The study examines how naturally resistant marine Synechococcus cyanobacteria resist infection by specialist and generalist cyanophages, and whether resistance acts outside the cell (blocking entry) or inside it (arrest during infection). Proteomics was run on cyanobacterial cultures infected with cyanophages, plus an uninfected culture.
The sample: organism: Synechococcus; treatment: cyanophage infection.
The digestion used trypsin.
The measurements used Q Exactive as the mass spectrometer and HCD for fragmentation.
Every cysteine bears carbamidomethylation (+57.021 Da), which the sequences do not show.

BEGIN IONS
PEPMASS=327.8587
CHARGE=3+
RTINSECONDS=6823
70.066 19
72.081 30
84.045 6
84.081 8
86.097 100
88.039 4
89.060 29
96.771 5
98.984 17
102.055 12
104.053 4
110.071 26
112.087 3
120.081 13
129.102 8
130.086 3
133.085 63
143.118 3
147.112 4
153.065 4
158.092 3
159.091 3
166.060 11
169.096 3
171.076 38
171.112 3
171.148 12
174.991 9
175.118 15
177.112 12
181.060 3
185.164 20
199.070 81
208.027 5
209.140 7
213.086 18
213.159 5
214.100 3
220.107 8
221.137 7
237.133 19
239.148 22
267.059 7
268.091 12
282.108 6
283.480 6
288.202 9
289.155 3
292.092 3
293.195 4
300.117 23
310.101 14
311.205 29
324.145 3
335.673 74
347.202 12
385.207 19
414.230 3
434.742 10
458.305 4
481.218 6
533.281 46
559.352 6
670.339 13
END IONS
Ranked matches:
* LVVHWTAR: 99%
Mods: none
Chemical formula: C46H72N14O10
Monoisotopic mass: 980.5556 Da
Precursor error: -1.3 ppm
Intensity explained: 39%
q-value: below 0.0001
Order taken from the database: T6-A7
Peaks accounted for:
  72.08 imm. V
  86.10 imm. L/I
  110.07 imm. H
  112.09 imm. R-NH3
  158.09 y(1)-NH3
  159.09 imm. W
  175.12 y(1)
  185.16 a(2)
  213.16 b(2)
  335.67 y(5)++
  347.20 y(3)
  385.21 y(6)++
  434.74 y(7)++
  533.28 y(4)
  670.34 y(5)